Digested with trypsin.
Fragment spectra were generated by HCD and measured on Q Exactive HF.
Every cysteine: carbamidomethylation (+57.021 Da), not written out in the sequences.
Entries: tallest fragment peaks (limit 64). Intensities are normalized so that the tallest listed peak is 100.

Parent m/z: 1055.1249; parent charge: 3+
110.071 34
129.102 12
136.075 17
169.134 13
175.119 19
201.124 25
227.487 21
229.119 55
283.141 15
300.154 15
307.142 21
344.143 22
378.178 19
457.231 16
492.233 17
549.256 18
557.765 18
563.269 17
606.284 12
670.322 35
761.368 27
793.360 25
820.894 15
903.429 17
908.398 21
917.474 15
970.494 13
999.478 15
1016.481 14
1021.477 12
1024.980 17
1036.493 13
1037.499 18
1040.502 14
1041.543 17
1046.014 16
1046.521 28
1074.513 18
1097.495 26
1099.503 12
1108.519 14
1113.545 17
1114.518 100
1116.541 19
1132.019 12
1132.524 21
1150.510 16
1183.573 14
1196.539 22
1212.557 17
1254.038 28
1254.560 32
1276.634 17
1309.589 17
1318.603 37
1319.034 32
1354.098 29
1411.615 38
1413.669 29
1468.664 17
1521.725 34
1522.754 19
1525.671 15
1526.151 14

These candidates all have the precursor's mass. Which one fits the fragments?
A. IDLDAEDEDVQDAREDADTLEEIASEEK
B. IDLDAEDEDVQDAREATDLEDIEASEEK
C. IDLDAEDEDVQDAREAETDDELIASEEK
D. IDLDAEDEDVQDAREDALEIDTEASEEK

The answer is D, IDLDAEDEDVQDAREDALEIDTEASEEK.

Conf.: 90%
Peak identities: y1-H2O = 129.102, a2 = 201.124, b2 = 229.119, int. LDA = 300.154, b4 = 457.231, y4 = 492.233, y5 = 563.269, y7 = 793.360, y16++ = 903.429, y8 = 908.398, y9 = 1021.477, y18++ = 1024.980, y19++ = 1074.513, y20++ = 1132.019, y10-H2O = 1132.524, y10 = 1150.510, y21++ = 1196.539, y22++ = 1254.038, y23-H2O++ = 1309.589, y24++ = 1354.098, y25++ = 1411.615, y27++ = 1525.671